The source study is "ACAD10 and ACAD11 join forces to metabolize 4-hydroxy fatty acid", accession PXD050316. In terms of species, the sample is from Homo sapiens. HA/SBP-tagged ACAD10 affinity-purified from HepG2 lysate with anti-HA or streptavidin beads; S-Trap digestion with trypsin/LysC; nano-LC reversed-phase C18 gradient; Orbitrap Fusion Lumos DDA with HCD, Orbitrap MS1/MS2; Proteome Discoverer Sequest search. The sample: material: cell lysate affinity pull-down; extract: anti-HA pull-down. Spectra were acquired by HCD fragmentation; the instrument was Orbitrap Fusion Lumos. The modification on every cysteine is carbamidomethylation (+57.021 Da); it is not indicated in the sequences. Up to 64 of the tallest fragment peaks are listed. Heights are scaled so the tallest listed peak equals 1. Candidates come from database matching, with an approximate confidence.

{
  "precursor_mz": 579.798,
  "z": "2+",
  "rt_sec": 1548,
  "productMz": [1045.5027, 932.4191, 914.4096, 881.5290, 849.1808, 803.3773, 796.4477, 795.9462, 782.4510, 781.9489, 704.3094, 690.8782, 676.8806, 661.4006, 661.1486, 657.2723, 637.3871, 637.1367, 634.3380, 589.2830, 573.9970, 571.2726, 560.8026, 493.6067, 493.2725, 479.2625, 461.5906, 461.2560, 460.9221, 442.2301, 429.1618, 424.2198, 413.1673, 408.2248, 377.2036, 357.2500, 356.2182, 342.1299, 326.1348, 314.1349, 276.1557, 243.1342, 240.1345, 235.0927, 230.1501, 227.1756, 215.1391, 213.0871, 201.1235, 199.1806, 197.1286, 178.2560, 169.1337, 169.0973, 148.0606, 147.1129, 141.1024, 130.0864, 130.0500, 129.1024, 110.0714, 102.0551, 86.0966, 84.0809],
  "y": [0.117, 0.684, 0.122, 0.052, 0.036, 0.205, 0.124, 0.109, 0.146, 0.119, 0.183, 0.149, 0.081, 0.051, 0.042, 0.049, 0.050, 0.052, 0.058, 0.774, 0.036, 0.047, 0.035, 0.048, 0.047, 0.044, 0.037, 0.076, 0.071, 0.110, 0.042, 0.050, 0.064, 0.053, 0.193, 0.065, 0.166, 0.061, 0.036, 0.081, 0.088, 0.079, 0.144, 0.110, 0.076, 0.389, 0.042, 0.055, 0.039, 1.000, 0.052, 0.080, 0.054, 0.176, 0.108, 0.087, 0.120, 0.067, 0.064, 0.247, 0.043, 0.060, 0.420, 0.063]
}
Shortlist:
1) IIEVDPDTKE [very strong, 99%]
Modified residues: none
Formula: C50H83N11O20
Matched intensity: 63%
Cleavages seen: 8 of 9
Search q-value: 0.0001
Source protein: Small ribosomal subunit protein eS17 (RPS17, P08708)
Position in protein: 95-104
Protein's organism: Homo sapiens
Residues whose order the peaks leave open: P6-D7
Identified fragments: {"y1+": 148.0606, "y2+": 276.1557, "y3+": 377.2036, "y5+": 589.2830, "y6+": 704.3094, "y7+": 803.3773, "y8+": 932.4191, "y9+": 1045.5027, "b2+": 227.1756, "b3+": 356.2182, "y1-H2O+": 130.0500, "y5-H2O+": 571.2726, "y8-H2O+": 914.4096, "a2+": 199.1806, "DP internal": 213.0871, "IE-CO internal": 215.1391, "TK internal": 230.1501, "IE internal": 243.1342, "PDT internal": 314.1349, "DPDT internal": 429.1618, "PDTK internal": 442.2301, "K-NH3 immonium": 84.0809, "L/I immonium": 86.0966, "E immonium": 102.0551}